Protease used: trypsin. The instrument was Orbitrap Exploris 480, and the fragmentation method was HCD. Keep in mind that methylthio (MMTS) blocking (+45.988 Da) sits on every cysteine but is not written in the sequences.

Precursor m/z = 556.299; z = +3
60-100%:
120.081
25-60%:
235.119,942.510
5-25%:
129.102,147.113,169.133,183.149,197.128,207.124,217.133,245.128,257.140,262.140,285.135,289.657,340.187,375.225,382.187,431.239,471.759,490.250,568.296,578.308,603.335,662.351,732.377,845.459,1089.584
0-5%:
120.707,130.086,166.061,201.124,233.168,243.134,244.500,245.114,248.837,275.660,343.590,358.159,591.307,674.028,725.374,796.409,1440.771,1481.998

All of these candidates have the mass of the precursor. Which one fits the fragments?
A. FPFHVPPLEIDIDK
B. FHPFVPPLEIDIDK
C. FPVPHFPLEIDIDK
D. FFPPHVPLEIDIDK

The answer is C.

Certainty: 0.99
Peak annotations:
- y1, 147.113
- y2, 262.140
- y3, 375.225
- y4, 490.250
- y5, 603.335
- y6, 732.377
- y7, 845.459
- y8, 942.510
- y8(2+), 471.759
- y9, 1089.584
- y11(2+), 662.351
- b2, 245.128
- b5, 578.308
- b5(2+), 289.657
- b6, 725.374
- y1-18, 129.102
- y1-17, 130.086
- y2-17, 245.114
- a2, 217.133
- internal PV-28, 169.133
- internal PV, 197.128
- internal PH-28, 207.124
- internal PH, 235.119
- internal LE, 243.134
- internal HF-28, 257.140
- internal HF, 285.135
- internal PLE, 340.187
- internal EID, 358.159
- internal PHF, 382.187
- internal PVPH, 431.239
- internal PLEID, 568.296
- immonium F, 120.081